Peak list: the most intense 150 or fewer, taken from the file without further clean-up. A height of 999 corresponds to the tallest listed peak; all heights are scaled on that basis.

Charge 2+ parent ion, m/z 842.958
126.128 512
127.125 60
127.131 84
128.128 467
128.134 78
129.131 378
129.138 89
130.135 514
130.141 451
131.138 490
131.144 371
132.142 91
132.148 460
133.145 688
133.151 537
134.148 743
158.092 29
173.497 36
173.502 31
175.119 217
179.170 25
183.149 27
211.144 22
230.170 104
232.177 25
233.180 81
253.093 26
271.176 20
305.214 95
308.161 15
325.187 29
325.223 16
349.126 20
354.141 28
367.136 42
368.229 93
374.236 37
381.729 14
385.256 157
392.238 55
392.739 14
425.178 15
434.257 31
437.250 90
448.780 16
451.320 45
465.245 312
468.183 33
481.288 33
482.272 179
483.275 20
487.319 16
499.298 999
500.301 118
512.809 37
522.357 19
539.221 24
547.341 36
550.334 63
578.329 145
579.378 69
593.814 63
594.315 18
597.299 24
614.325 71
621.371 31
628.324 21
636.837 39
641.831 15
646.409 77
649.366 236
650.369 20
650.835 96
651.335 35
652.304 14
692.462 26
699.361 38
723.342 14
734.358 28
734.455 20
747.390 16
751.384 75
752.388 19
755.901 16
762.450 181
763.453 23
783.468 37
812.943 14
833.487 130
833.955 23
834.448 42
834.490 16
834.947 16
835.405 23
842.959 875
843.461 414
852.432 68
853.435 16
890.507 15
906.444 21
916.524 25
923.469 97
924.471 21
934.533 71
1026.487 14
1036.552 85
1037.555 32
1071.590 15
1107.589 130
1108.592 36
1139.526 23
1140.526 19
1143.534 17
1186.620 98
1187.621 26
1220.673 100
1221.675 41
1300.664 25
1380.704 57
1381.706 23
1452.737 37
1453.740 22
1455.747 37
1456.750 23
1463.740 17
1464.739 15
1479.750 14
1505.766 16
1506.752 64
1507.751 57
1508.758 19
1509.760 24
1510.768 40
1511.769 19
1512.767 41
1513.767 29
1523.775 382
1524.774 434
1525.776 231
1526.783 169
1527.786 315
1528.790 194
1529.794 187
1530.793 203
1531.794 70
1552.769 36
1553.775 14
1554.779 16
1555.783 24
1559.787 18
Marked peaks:
  175.119 y1 +R
  385.256 y3 +PL
  499.298 y4 +N
  614.325 y5 +D
  751.384 y6 +H
  852.432 y7 +T
  923.469 y8 +A
  1036.552 y9 +L
  1107.589 y10 +A
  1220.673 y11 +L
  465.245 b1 +[+304.2071]-C[+57.0215]
  578.329 b2 +L
  649.366 b3 +A
  762.450 b4 +L
  833.487 b5 +A
  934.533 b6 +T
  1071.590 b7 +H
  1186.620 b8 +D
  593.814 b8++
  1300.664 b9 +N
  650.835 b9++
  699.361 b10++ +P
  755.901 b11++ +L
  158.092 y1-NH3
  271.176 y2-NH3
  368.229 y3-NH3
  481.288 y4-H2O
  482.272 y4-NH3
  597.299 y5-NH3
  734.358 y6-NH3
  835.405 y7-NH3
  906.444 y8-NH3
  916.524 b6-H2O
  641.831 b9-H2O++
  747.390 b11-NH3++
  437.250 a1
  550.334 a2
  621.371 a3
  734.455 a4
  833.955 precursor-H2O++
  834.448 precursor-NH3++
  842.959 precursor++
  183.149 internal PL-CO
  211.144 internal PL
  253.093 internal HD
  325.187 internal NPL
  354.141 internal THD
  367.136 internal HDN
  425.178 internal ATHD
  468.183 internal THDN
  305.214 intact tag
  126.128 reporter ion
  127.125 reporter ion
  127.131 reporter ion
  128.128 reporter ion
  128.134 reporter ion
  129.131 reporter ion
  129.138 reporter ion
  130.135 reporter ion
  130.141 reporter ion
  131.138 reporter ion
  131.144 reporter ion
  132.142 reporter ion
  132.148 reporter ion
  133.145 reporter ion
  133.151 reporter ion
  134.148 reporter ion
  483.275 y4-NH3 M+1
  500.301 y4 M+1
  594.315 b8++ M+1
  650.369 b3 M+1
  651.335 b9++ M+1
  752.388 y6 M+1
  763.453 b4 M+1
  834.490 b5 M+1
  834.947 precursor-NH3++ M+1
  843.461 precursor++ M+1
  853.435 y7 M+1
  924.471 y8 M+1
  1037.555 y9 M+1
  1108.592 y10 M+1
  1187.621 b8 M+1
  1221.675 y11 M+1
Peptide: [+304.2071]-C[+57.0215]LALATHDNPLR
How sure: 99%
Chemical formula: C66[13C]7H122N20[15N]2O21S | Calculated mass: 1683.9051 Da | Bonds covered: 11 of 11 | Neutral mass: 1683.901 Da | Order taken from the database: none

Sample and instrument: The sample material stems from Rattus norvegicus. Sample details: material: whole brain. Proteins were proteolysed with trypsin. The measurements used Orbitrap Fusion as the mass spectrometer and HCD for fragmentation.